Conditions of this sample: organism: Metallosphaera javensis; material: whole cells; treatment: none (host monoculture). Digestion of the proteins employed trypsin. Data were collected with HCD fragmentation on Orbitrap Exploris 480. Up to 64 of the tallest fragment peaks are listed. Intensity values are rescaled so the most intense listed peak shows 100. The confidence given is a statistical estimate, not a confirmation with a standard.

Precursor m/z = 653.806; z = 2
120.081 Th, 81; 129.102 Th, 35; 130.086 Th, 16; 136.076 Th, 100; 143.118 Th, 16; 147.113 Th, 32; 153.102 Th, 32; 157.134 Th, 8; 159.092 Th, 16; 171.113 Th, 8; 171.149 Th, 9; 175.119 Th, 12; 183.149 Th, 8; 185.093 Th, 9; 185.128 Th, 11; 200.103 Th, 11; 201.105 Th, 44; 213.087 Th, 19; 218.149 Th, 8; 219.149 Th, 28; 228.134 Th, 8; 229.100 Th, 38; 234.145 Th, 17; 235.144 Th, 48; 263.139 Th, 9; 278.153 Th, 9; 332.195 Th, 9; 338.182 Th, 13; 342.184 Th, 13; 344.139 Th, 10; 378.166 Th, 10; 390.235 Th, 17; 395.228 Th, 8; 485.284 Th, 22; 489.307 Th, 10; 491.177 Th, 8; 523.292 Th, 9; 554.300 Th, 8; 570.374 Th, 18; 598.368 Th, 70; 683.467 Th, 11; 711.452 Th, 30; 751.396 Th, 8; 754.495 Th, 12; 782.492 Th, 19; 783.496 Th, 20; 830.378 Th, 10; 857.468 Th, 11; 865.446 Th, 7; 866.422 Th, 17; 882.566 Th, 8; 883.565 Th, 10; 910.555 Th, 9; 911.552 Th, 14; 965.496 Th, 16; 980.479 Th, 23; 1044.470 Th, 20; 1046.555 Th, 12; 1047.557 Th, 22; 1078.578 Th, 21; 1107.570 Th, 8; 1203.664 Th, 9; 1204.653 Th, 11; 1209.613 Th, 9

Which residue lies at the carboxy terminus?
Lysine [K].

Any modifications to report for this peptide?
Yes, specifically oxidation on M5.

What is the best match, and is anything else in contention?
VYDVM(+15.99)EYLMK
Chance of being right: 99%
Close rivals: none

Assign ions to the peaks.
129.102 y1-H2O, 130.086 y1-NH3, 136.076 Y immonium, 147.113 y1, 235.144 a2, 263.139 b2, 278.153 y2, 378.166 b3, 491.177 int. DVM(+15.99)E, 554.300 y4, 830.378 y6, 865.446 y7-CH4SO, 980.479 y8-CH4SO, 1044.470 y8
Another precursor seems to contribute: RVASAILAQPDMTLVGVSK (3+, m/z 652.70): 234.145 y2, 390.235 y4, 485.284 b5, 598.368 b6, 711.452 b7, 782.492 b8, 1046.555 y10